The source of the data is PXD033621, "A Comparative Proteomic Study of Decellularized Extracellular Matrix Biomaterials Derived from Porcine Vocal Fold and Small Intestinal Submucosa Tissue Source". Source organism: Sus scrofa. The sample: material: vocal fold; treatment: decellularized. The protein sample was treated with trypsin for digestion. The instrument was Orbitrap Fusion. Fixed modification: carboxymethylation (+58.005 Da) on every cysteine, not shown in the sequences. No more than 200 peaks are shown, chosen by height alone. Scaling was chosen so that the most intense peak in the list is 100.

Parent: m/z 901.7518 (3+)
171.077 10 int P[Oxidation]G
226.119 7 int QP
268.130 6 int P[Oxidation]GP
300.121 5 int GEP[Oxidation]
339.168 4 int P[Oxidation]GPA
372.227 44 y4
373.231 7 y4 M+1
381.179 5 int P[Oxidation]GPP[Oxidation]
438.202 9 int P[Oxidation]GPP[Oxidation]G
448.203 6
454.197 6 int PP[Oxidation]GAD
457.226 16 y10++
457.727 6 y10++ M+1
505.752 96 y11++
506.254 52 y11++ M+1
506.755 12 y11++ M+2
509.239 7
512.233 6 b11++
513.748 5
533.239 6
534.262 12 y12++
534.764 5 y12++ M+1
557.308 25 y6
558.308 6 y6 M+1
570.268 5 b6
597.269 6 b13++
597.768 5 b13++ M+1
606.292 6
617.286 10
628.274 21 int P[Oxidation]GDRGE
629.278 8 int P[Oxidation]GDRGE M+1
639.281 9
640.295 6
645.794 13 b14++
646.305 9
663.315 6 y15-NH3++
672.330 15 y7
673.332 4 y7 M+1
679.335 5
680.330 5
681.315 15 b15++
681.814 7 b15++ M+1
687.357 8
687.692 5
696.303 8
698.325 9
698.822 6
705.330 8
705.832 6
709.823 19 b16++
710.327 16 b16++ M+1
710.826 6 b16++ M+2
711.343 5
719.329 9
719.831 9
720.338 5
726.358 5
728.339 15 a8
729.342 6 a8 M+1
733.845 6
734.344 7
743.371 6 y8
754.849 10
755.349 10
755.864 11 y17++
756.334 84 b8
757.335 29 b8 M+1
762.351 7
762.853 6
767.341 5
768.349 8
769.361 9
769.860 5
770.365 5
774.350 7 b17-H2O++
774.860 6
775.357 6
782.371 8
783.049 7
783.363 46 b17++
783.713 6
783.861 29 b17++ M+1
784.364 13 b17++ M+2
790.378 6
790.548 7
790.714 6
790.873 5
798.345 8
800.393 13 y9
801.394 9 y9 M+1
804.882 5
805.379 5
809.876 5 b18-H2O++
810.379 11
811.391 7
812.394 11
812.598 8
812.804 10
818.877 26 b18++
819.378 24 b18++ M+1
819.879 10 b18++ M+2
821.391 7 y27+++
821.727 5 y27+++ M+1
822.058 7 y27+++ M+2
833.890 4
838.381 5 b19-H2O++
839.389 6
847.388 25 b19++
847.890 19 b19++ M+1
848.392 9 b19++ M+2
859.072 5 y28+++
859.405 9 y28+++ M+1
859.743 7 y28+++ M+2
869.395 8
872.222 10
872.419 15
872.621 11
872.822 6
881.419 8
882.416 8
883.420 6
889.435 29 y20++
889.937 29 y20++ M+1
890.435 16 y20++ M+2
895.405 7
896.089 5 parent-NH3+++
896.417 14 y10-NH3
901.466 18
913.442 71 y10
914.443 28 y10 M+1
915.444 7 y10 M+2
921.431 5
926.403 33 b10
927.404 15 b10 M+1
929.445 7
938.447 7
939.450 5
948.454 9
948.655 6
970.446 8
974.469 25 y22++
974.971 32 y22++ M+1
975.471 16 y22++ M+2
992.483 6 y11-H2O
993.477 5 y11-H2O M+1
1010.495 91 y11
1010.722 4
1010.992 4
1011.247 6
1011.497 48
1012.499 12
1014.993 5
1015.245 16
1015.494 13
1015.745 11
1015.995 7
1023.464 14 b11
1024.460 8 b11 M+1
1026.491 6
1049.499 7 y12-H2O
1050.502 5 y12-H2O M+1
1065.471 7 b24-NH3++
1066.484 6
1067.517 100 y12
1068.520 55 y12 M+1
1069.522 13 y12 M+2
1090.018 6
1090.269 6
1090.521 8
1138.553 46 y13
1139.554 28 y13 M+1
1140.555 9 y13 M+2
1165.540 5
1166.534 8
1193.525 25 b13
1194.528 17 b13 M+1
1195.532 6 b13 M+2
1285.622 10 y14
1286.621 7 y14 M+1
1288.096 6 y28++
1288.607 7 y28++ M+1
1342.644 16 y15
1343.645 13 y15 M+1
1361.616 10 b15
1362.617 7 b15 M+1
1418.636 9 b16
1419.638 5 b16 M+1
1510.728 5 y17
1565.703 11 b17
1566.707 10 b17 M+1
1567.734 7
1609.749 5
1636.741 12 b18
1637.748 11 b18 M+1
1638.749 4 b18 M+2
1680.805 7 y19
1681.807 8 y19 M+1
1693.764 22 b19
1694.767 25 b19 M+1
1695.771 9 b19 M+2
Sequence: GAP[Oxidation]GDRGEP[Oxidation]GPP[Oxidation]GPAGFAGPP[Oxidation]GADGQPGAK [0.60]